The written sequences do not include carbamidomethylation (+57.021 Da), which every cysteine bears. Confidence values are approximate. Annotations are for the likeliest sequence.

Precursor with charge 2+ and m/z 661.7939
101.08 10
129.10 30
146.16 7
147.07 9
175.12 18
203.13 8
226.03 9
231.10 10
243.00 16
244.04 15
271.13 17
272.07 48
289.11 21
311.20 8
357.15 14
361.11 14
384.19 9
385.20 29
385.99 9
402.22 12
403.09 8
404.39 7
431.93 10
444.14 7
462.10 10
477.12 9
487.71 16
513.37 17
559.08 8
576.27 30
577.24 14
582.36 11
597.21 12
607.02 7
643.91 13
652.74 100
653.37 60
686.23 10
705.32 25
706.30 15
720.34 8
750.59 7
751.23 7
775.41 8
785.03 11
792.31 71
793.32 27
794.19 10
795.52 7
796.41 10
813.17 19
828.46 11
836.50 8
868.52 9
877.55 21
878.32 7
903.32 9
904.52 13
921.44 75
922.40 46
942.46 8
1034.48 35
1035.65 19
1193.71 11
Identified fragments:
| m/z | ion |
|---|---|
| 175.12 | y1 +R |
| 361.11 | y2 +W |
| 462.10 | y3 +T |
| 576.27 | y4 +N |
| 705.32 | y5 +E |
| 792.31 | y6 +S |
| 921.44 | y7 +E |
| 1034.48 | y8 +I |
| 289.11 | b2 +QC |
| 402.22 | b3 +I |
| 444.14 | y3-H2O |
| 775.41 | y6-NH3 |
| 271.13 | b2-H2O |
| 272.07 | b2-NH3 |
| 384.19 | b3-H2O |
| 385.20 | b3-NH3 |
| 101.08 | a1 |
| 652.74 | precursor-H2O^2 |
| 577.24 | y4 isotope |
| 706.30 | y5 isotope |
| 793.32 | y6 isotope |
| 922.40 | y7 isotope |
| 1035.65 | y8 isotope |
Best hit: QCIESENTWR 0.99
Monoisotopic mass: 1321.5721 Da
Precursor mass error: +0.9 ppm
Explained intensity: 57%
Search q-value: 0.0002
Protein match: E3 ubiquitin-protein ligase HECTD1 (HECTD1, Q9ULT8)
Neutral mass: 1321.573 Da
Residues whose order the peaks leave open: Q1-C2

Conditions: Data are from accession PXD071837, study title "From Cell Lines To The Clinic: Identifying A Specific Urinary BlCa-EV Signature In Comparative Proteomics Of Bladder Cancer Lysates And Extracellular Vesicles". The material is from Homo sapiens. The digest was prepared with trypsin. Peptides were fragmented with HCD and the spectra were recorded on Orbitrap Eclipse. Expect fragment mass errors of up to 0.5 m/z.